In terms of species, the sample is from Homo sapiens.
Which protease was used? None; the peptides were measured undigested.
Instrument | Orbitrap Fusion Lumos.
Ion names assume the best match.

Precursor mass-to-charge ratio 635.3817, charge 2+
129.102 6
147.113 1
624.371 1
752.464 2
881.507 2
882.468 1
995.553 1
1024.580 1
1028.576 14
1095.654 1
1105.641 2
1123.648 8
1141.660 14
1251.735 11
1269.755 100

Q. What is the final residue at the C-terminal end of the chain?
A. Lysine, symbol K.

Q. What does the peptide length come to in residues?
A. 10 residues.

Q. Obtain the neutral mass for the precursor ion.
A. A neutral mass of 1268.749 Da follows from (m/z − 1.00728) × 2.

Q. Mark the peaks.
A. 129.102 [y1-H2O], 147.113 [y1], 624.371 [y5], 752.464 [y6], 881.507 [y7], 1024.580 [b8], 1028.576 [y8], 1095.654 [a9], 1105.641 [b9-H2O], 1123.648 [b9], 1141.660 [y9], 1269.755 [precursor]

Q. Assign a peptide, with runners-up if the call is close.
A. KLFEKKYSVK (0.99)